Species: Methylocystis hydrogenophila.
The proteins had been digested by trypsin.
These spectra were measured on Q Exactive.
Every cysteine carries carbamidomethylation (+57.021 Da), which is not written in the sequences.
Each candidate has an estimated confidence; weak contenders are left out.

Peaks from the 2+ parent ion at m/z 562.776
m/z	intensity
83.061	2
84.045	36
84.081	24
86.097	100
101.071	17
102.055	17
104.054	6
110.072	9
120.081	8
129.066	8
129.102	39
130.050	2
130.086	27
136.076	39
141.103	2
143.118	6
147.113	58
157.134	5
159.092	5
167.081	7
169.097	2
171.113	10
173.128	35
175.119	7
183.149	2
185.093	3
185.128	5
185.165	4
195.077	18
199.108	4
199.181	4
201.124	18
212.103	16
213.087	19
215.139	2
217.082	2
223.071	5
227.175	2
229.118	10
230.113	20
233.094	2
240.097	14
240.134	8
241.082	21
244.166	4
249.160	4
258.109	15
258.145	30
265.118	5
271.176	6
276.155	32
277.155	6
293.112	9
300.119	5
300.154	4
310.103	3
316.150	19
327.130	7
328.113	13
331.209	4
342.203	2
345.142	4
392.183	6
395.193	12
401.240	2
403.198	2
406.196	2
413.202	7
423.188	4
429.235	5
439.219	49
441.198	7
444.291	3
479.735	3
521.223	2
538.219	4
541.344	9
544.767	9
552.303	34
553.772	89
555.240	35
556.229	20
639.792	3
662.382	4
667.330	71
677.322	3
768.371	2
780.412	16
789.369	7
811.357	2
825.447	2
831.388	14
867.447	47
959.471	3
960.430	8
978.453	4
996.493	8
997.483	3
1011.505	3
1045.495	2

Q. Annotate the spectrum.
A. {"y1 +K": 147.113, "y2 +E": 276.155, "y3 +Y": 439.219, "y4 +I": 552.303, "y5 +D": 667.330, "y6 +L": 780.412, "y7 +S": 867.447, "y8 +E": 996.493, "b2 +QE": 258.109, "b3 +S": 345.142, "y1-H2O": 129.102, "y1-NH3": 130.086, "y2-H2O": 258.145, "b2-H2O": 240.097, "b2-NH3": 241.082, "b3-H2O": 327.130, "b3-NH3": 328.113, "b4-NH3": 441.198, "b5-H2O": 555.240, "b5-NH3": 556.229, "b7-H2O": 831.388, "b8-H2O": 960.430, "a1": 101.071, "a2": 230.113, "parent-H2O²⁺": 553.772, "internal SL-CO": 173.128, "internal SL": 201.124, "internal ES": 217.082, "internal LD": 229.118, "internal IY-CO": 249.160, "internal YE-CO": 265.118, "internal IY": 277.155, "internal YE": 293.112, "internal SLD": 316.150, "internal LDI": 342.203, "internal DIY": 392.183, "internal IYE": 406.196, "internal SLDI": 429.235, "internal DIYE": 521.223, "immonium E-H2O": 84.045, "immonium K-NH3": 84.081, "immonium L/I": 86.097, "immonium E": 102.055, "immonium Y": 136.076}

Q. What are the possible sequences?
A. QESLDIYEK
Estimated probability: 0.99

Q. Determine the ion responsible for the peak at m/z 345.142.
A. What appears at m/z 345.142 is b3, namely the first 3 residues (QES), charge 1+.